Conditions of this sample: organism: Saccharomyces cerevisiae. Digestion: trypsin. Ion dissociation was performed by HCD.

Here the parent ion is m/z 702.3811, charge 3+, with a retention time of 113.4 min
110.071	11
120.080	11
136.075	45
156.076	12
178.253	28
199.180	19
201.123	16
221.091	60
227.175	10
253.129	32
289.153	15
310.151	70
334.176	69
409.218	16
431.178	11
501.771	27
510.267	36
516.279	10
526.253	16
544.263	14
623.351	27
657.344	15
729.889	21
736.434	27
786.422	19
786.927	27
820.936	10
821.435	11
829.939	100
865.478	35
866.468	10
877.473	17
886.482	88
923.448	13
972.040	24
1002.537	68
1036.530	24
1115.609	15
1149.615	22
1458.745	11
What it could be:
- YGILSIDDLIHEIITVGPH	99%
Precursor error: +0.5 ppm
Matched intensity: 83%
Bonds covered: 15 of 18
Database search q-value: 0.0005
Measured neutral mass: 2104.121 Da
Peptide ends: one end was not made by the enzyme
Stretches of unproven order: Y1-G2, D7-L9
Matched peaks: 110.071: imm(H), 136.075: imm(Y), 156.076: y1, 199.180: int(IL-28), 201.123: int(LS), 221.091: b2, 227.175: int(IL), 253.129: y2, 310.151: y3, 334.176: b3, 409.218: y4, 431.178: int(SIDD), 501.771: y9^2, 510.267: y5, 516.279: b5-18, 623.351: y6, 729.889: y13^2, 736.434: y7, 786.422: y14^2, 786.927: y14^2 isotope, 820.936: y15-18^2, 821.435: y15-18^2 isotope, 829.939: y15^2, 865.478: y8, 877.473: y16-18^2, 886.482: y16^2, 1002.537: y9, 1115.609: y10, 1458.745: y13